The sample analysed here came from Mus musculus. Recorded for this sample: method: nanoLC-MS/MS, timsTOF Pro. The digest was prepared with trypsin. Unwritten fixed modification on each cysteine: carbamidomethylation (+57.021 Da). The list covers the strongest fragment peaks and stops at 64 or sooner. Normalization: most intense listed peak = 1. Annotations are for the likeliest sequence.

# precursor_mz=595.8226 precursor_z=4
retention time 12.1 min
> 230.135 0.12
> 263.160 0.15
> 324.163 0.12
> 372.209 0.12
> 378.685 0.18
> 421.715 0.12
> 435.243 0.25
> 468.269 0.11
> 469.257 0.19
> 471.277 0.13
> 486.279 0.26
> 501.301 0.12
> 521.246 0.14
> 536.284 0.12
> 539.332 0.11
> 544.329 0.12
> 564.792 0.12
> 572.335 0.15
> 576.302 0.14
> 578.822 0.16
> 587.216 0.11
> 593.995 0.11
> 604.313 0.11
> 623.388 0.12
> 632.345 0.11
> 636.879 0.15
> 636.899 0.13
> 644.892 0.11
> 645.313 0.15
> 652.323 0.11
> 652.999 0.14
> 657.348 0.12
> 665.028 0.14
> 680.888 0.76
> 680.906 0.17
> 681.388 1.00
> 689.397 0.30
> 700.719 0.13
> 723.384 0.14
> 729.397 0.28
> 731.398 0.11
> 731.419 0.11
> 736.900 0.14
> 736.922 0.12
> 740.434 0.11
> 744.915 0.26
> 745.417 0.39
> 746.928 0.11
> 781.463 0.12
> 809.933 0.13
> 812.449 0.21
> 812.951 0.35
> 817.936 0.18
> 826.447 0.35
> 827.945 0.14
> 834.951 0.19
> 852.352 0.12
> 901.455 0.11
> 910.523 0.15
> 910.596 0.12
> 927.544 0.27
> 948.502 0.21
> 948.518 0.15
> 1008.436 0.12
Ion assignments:
729.397  y6
652.323  y11++
539.332  b8++
680.888  b11++
744.915  b12++
826.447  b13++
593.995  b14+++
632.345  b15+++
817.936  b13-NH3++
681.388  b11++ isotope
745.417  b12++ isotope
Interpretation: FFRIPFIRPADQYKDPQNK, high, 90%
Chemical formula: C112H166N30O28 | Calculated monoisotopic mass: 2379.2488 Da | Error: +5.2 ppm | Matched intensity: 32% | From protein: Unconventional myosin-VI (Myo6, Q64331) | Measured neutral mass: 2379.261 Da | Residues whose order the peaks leave open: F1-R8, P9-D11, P16-K19